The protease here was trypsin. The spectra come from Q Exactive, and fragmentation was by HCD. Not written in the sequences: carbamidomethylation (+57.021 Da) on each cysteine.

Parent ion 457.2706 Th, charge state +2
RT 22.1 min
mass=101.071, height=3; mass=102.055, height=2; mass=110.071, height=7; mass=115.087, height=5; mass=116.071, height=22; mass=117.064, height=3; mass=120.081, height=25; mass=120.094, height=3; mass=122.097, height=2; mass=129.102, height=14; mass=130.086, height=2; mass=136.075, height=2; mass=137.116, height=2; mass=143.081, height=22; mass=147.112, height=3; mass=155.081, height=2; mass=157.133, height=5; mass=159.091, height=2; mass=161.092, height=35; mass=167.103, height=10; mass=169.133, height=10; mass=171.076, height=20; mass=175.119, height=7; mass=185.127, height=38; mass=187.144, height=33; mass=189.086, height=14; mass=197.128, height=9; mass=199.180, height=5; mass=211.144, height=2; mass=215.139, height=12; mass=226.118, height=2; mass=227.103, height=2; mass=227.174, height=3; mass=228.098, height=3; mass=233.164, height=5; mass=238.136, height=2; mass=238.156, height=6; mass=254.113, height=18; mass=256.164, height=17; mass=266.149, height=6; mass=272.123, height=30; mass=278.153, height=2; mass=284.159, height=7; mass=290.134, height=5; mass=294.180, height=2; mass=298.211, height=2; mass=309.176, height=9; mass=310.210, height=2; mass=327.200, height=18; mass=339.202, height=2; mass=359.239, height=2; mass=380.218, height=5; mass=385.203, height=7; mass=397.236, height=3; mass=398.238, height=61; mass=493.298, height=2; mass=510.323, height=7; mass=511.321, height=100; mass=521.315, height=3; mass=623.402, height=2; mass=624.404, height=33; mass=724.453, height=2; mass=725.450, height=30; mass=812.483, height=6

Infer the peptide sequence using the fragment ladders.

The precursor is at m/z 457.2706, its charge is 2+, and its neutral mass is 912.527 Da.

y ions: C-terminus first, starting mass water plus a proton (19.018):
y1 185.127: +166.109 = R(+10.01)
y2 256.164: +71.037 = A
y3 327.200: +71.036 = A
y4 398.238: +71.038 = A
y5 511.321: +113.083 = L/I
y6 624.404: +113.083 = L/I
y7 725.450: +101.046 = T
y8 812.483: +87.033 = S
From the end of the y ladder to the whole peptide (MH+): 101.05 = T

For the b series, read from the N-terminus and start from a proton (1.007):
b2 189.086: +188.079 = a mass that would fit G + M, or S + T
b3 290.134: +101.048 = T

The peptide that matches is TSTILAAAR[Label:13C(6)15N(4)], with a calculated mass of 912.527 Da. These steps cannot tell L from I.

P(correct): 0.99
Peak labels:
int AA-CO: 115.087
int AA: 143.081
a2: 161.092
b2-H2O: 171.076
y1: 185.127
int TI-CO: 187.144
b2: 189.086
int TI-H2O: 197.128
int IL-CO: 199.180
int TI: 215.139
int IL: 227.174
y2: 256.164
b3-H2O: 272.123
b3: 290.134
int ILA: 298.211
y3: 327.200
b4-H2O: 385.203
y4: 398.238
y5: 511.321
y6: 624.404
y7: 725.450
y8: 812.483